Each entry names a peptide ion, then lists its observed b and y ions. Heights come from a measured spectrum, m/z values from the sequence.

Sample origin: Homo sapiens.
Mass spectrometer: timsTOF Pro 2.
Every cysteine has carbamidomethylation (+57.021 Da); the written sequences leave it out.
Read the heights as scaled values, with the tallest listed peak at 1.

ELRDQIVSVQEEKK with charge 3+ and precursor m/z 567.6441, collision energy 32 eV
<peaks>
275.208 ... 0.58 "y2+"
321.664 ... 0.73 "b5++"
473.764 ... 0.47 "y8++"
533.293 ... 0.58 "y4+"
642.321 ... 1.00 "b5+"
661.352 ... 0.50 "y5+"
755.405 ... 0.59 "b6+"
760.420 ... 0.49 "y6+"
847.452 ... 0.50 "y7+"
854.473 ... 0.71 "b7+"
941.505 ... 0.70 "b8+"
946.520 ... 0.42 "y8+"
1040.573 ... 0.08 "b9+"
</peaks>

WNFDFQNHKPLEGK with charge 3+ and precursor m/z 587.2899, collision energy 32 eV
<peaks>
333.177 ... 0.63 "y3+"
448.198 ... 0.64 "b3+"
525.788 ... 0.63 "y9++"
543.314 ... 0.99 "y5+"
599.322 ... 0.78 "y10++"
656.836 ... 0.86 "y11++"
671.409 ... 0.55 "y6+"
730.370 ... 0.93 "y12++"
778.868 ... 1.00 "b12++"
787.392 ... 0.93 "y13++"
807.378 ... 0.50 "b13++"
808.468 ... 0.38 "y7+"
922.510 ... 0.17 "y8+"
952.395 ... 0.42 "b7+"
1089.454 ... 0.10 "b8+"
1197.637 ... 0.54 "y10+"
</peaks>

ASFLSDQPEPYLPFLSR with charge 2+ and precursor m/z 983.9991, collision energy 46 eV
<peaks>
375.235 ... 1.00 "y3+"
419.229 ... 0.68 "b4+"
619.356 ... 0.73 "y5+"
749.346 ... 0.82 "b7+"
992.556 ... 0.96 "y8+"
1121.599 ... 0.47 "y9+"
1218.652 ... 0.87 "y10+"
1348.642 ... 0.48 "b12+"
1592.763 ... 0.60 "b14+"
</peaks>

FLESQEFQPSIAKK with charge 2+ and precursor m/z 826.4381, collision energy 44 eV
<peaks>
261.160 ... 0.52 "b2+"
275.208 ... 0.40 "y2+"
346.245 ... 0.51 "y3+"
390.202 ... 0.42 "b3+"
477.234 ... 0.29 "b4+"
546.361 ... 0.54 "y5+"
605.293 ... 0.20 "b5+"
643.414 ... 1.00 "y6+"
734.336 ... 0.31 "b6+"
771.472 ... 0.48 "y7+"
881.404 ... 0.09 "b7+"
918.541 ... 0.24 "y8+"
1009.463 ... 0.22 "b8+"
1047.583 ... 0.28 "y9+"
1175.642 ... 0.30 "y10+"
1262.674 ... 0.21 "y11+"
1306.631 ... 0.10 "b11+"
1391.717 ... 0.35 "y12+"
</peaks>

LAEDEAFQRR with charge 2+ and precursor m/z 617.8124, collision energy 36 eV
<peaks>
314.171 ... 0.09 "b3+"
429.198 ... 0.84 "b4+"
558.241 ... 0.88 "b5+"
606.347 ... 0.83 "y4+"
677.384 ... 1.00 "y5+"
904.405 ... 0.33 "b8+"
1060.506 ... 0.75 "b9+"
1121.533 ... 0.51 "y9+"
</peaks>

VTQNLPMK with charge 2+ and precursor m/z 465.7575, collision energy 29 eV
<peaks>
375.206 ... 0.51 "y3+"
443.225 ... 0.93 "b4+"
488.290 ... 0.63 "y4+"
602.333 ... 0.28 "y5+"
730.392 ... 1.00 "y6+"
784.402 ... 0.24 "b7+"
831.439 ... 0.61 "y7+"
</peaks>

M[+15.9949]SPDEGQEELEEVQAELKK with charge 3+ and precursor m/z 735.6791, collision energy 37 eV
<peaks>
275.208 ... 0.84 "y2+"
388.292 ... 0.53 "y3+"
408.253 ... 0.79 "y7++"
447.154 ... 0.52 "b4+"
472.774 ... 0.28 "y8++"
517.334 ... 0.51 "y4+"
537.295 ... 0.68 "y9++"
576.197 ... 0.58 "b5+"
588.372 ... 0.71 "y5+"
593.838 ... 0.82 "y10++"
658.359 ... 0.47 "y11++"
716.430 ... 0.59 "y6+"
722.880 ... 0.54 "y12++"
761.277 ... 0.82 "b7+"
815.420 ... 0.68 "y14++"
815.499 ... 0.61 "y7+"
879.941 ... 0.95 "y15++"
890.320 ... 0.47 "b8+"
937.455 ... 0.62 "y16++"
944.541 ... 0.67 "y8+"
985.981 ... 1.00 "y17++"
1019.362 ... 0.48 "b9+"
1029.497 ... 0.55 "y18++"
1073.584 ... 0.62 "y9+"
1186.668 ... 0.49 "y10+"
1261.489 ... 0.09 "b11+"
1315.710 ... 0.52 "y11+"
</peaks>

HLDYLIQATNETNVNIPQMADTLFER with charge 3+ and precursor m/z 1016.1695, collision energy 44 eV
<peaks>
304.162 ... 0.16 "y2+"
529.241 ... 0.17 "b4+"
564.314 ... 0.15 "y4+"
604.292 ... 1.00 "y10++"
642.325 ... 0.20 "b5+"
649.822 ... 0.23 "b11++"
660.834 ... 0.11 "y11++"
665.362 ... 0.19 "y5+"
700.346 ... 0.22 "b12++"
755.409 ... 0.16 "b6+"
780.389 ... 0.20 "y6+"
806.902 ... 0.22 "b14++"
824.412 ... 0.18 "y14++"
851.426 ... 0.18 "y7+"
863.923 ... 0.28 "b15++"
874.935 ... 0.16 "y15++"
883.467 ... 0.20 "b7+"
920.465 ... 0.16 "b16++"
954.504 ... 0.15 "b8+"
982.466 ... 0.06 "y8+"
1055.552 ... 0.13 "b9+"
1146.550 ... 0.22 "y20++"
1203.092 ... 0.03 "y21++"
1207.578 ... 0.14 "y10+"
1298.638 ... 0.09 "b11+"
1298.639 ... 0.07 "b23++"
1320.662 ... 0.07 "y11+"
1399.685 ... 0.14 "b12+"
1434.705 ... 0.08 "y12+"
1513.728 ... 0.06 "b13+"
1612.797 ... 0.13 "b14+"
</peaks>

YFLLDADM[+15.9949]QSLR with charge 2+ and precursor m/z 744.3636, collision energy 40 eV
<peaks>
311.139 ... 1.00 "b2+"
424.223 ... 0.10 "b3+"
503.294 ... 0.69 "y4+"
650.329 ... 0.57 "y5+"
723.371 ... 0.51 "b6+"
765.356 ... 0.94 "y6+"
836.393 ... 0.63 "y7+"
951.420 ... 0.44 "y8+"
985.434 ... 0.54 "b8+"
1064.504 ... 0.63 "y9+"
1177.588 ... 0.37 "y10+"
</peaks>

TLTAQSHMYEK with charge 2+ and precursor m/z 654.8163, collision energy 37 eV
<peaks>
276.155 ... 0.55 "y2+"
387.224 ... 0.58 "b4+"
439.219 ... 0.77 "y3+"
570.259 ... 0.62 "y4+"
707.318 ... 0.73 "y5+"
794.350 ... 0.42 "y6+"
870.414 ... 0.45 "b8+"
922.409 ... 0.71 "y7+"
993.446 ... 0.65 "y8+"
1033.477 ... 0.39 "b9+"
1094.494 ... 1.00 "y9+"
1162.520 ... 0.53 "b10+"
</peaks>

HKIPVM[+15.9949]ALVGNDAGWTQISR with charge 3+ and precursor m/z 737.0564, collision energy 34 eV
<peaks>
375.235 ... 0.57 "y3+"
379.245 ... 0.32 "b3+"
395.714 ... 0.67 "y6++"
397.223 ... 0.99 "b7++"
453.765 ... 0.71 "b8++"
503.294 ... 0.58 "y4+"
503.299 ... 0.41 "b9++"
531.810 ... 0.68 "b10++"
574.278 ... 0.32 "y10++"
604.341 ... 1.00 "y5+"
646.345 ... 0.49 "b12++"
652.323 ... 0.62 "y12++"
708.865 ... 0.54 "y13++"
790.421 ... 0.30 "y6+"
847.442 ... 0.36 "y7+"
906.523 ... 0.27 "b8+"
918.479 ... 0.49 "y8+"
1005.591 ... 0.50 "b9+"
1033.506 ... 0.38 "y9+"
1147.549 ... 0.32 "y10+"
1176.656 ... 0.34 "b11+"
1204.571 ... 0.37 "y11+"
1303.639 ... 0.30 "y12+"
</peaks>

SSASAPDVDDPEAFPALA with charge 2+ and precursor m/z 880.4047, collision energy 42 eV
<peaks>
246.108 ... 1.00 "b3+"
371.229 ... 0.80 "y4+"
404.178 ... 0.96 "b5+"
518.297 ... 0.30 "y5+"
589.334 ... 0.40 "y6+"
616.257 ... 0.08 "b7+"
715.326 ... 0.49 "b8+"
815.430 ... 0.32 "y8+"
830.353 ... 0.38 "b9+"
930.457 ... 0.36 "y9+"
945.380 ... 0.35 "b10+"
1045.484 ... 0.33 "y10+"
1144.552 ... 0.36 "y11+"
1171.475 ... 0.12 "b12+"
1242.512 ... 0.20 "b13+"
1356.632 ... 0.29 "y13+"
1389.580 ... 0.41 "b14+"
1557.670 ... 0.34 "b16+"
</peaks>

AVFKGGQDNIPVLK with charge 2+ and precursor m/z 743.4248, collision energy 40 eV
<peaks>
318.181 ... 0.61 "b3+"
456.318 ... 0.71 "y4+"
503.298 ... 0.32 "b5+"
569.402 ... 0.83 "y5+"
683.445 ... 0.50 "y6+"
798.472 ... 0.45 "y7+"
803.405 ... 0.66 "b8+"
917.448 ... 1.00 "b9+"
983.552 ... 0.10 "y9+"
1030.532 ... 0.98 "b10+"
1040.573 ... 0.18 "y10+"
1127.584 ... 0.44 "b11+"
1168.668 ... 0.37 "y11+"
1226.653 ... 0.46 "b12+"
1315.737 ... 0.45 "y12+"
1339.737 ... 0.75 "b13+"
</peaks>

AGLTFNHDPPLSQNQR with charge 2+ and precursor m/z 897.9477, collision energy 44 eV
<peaks>
545.279 ... 1.00 "y4+"
604.309 ... 0.61 "b6+"
842.448 ... 0.46 "y7+"
856.395 ... 0.98 "b8+"
939.501 ... 0.65 "y8+"
1054.528 ... 0.30 "y9+"
</peaks>